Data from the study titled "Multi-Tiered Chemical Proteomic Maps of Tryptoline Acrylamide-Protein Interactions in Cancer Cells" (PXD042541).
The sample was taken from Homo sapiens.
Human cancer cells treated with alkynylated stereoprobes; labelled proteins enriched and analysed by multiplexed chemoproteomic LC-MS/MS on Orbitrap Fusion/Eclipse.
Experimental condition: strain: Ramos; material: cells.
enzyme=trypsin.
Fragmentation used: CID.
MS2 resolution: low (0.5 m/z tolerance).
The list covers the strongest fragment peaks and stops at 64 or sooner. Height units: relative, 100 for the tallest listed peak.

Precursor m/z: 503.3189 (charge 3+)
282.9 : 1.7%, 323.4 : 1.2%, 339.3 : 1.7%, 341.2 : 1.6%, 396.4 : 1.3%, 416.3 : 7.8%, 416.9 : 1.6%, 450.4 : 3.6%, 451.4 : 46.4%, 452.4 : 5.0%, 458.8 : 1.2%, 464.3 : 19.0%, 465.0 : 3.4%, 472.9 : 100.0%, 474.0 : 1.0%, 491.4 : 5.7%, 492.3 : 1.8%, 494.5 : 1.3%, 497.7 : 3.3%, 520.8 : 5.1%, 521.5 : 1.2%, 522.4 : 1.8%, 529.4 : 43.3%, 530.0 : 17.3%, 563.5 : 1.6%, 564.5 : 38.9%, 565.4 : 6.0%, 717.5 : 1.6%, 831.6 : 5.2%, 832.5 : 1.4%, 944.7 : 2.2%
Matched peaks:
451.4: y1 +K[+304.2071]
564.5: y2 +L
491.4: b2 +[+304.2071]-SV
717.5: b4 +PE
831.6: b5 +N
416.3: b5++
944.7: b6 +L
472.9: b6++
529.4: b7++ +L
497.7: precursor-H2O+++
452.4: y1 M+1
492.3: b2 M+1
565.4: y2 M+1
832.5: b5 M+1
Sequence: [+304.2071]-SVPENLLK[+304.2071], probability 99%
Modifications: a TMTpro tag on the N-terminus and a TMTpro tag on K8
Chemical formula: C56[13C]14H120N12[15N]4O19
Theoretical neutral mass: 1506.9267 Da
Error: +5.4 ppm
Matched intensity: 80%
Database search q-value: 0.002
From protein: Aminoacyl tRNA synthase complex-interacting multifunctional protein 2 (AIMP2, Q13155)
Location: 160-167
Organism: Homo sapiens
Order not fixed by the main ion series: S1-V2, P3-E4